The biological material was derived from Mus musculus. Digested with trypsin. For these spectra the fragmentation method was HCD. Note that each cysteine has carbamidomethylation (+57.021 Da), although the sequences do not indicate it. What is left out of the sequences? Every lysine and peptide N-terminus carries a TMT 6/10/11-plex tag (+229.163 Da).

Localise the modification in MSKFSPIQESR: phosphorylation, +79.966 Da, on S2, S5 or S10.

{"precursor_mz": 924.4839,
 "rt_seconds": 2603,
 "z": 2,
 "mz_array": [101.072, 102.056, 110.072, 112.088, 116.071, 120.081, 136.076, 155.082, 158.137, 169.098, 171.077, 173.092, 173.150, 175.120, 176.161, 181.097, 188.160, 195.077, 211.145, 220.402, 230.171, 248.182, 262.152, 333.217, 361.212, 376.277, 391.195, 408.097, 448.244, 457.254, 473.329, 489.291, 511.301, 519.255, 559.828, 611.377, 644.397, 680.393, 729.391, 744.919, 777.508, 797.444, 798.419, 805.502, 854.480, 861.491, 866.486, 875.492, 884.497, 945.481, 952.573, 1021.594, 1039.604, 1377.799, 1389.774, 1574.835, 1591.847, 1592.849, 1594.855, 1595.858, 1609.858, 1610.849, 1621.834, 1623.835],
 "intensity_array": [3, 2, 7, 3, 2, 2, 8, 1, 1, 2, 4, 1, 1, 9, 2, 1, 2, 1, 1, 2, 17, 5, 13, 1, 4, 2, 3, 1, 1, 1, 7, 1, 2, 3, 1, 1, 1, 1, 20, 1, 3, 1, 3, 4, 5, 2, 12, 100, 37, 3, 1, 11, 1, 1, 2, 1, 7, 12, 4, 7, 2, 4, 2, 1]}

S5 fits b(2) at 448.244, b(3) at 805.502 and b(4) at 952.573; the alternative, S2, fails to. ion(s): y(2) at 262.152, y(4) at 519.255 and y(6) at 729.391 | fits: S5 | does not fit: S10. The site is S5, that is, MSKFS[Phospho]PIQESR.

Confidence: secure
Fragment annotation: immonium Q = 101.072 | immonium E = 102.056 | immonium R-NH3 = 112.088 | immonium F = 120.081 | y(1) = 175.120 | int(PI) = 211.145 | whole tag = 230.171 | y(2) = 262.152 | a(1) = 333.217 | b(1) = 361.212 | y(3) = 391.195 | b(2) = 448.244 | b(5)-H3PO4^2+ = 511.301 | y(4) = 519.255 | b(6)-H3PO4^2+ = 559.828 | b(8)-H3PO4^2+ = 680.393 | y(6) = 729.391 | b(9)-H3PO4^2+ = 744.919 | a(3) = 777.508 | y(7)-H3PO4 = 798.419 | b(3) = 805.502 | p-H3PO4^2+ = 875.492 | y(8)-H3PO4 = 945.481 | b(4) = 952.573 | b(5)-H3PO4 = 1021.594 | y(10)-H3PO4 = 1389.774